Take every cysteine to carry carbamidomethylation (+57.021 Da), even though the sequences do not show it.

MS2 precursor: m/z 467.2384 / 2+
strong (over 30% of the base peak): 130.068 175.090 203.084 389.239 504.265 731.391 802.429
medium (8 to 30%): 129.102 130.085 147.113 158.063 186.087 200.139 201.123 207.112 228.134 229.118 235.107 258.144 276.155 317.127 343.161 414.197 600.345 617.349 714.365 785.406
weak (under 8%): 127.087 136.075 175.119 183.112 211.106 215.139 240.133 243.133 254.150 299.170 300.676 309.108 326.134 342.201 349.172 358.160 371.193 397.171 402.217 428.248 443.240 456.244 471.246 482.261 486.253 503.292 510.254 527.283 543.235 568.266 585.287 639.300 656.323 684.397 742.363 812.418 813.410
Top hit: MANIDLEK
Estimated probability: 0.99
Intensity explained: 74%; Bonds covered: 7 of 7; From protein: Tumor necrosis factor receptor superfamily member 17 (TNFRSF17, Q02223); Taxon: Homo sapiens; Residues the ladder does not order: none
Peaks accounted for: 175.09 a2, 731.39 y6, 802.43 y7, 203.08 b2, 504.27 y4, 389.24 y3, 617.35 y5, 343.16 int. NID, 147.11 y1, 258.14 y2-H2O, 228.13 int. NI, 276.16 y2, 317.13 b3, 714.37 y6-NH3, 200.14 int. NI-CO, 129.10 y1-H2O, 130.09 y1-NH3, 414.20 int. ANID, 229.12 int. ID, 186.09 int. AN, 201.12 int. ID-CO, 785.41 y7-NH3, 456.24 int. NIDL, 358.16 int. DLE, 243.13 int. LE, 486.25 y4-H2O, 342.20 int. IDL, 471.25 int. IDLE, 215.14 int. LE-CO, 299.17 int. ANI

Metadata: Biological source: Homo sapiens. Method used for fragmentation: HCD.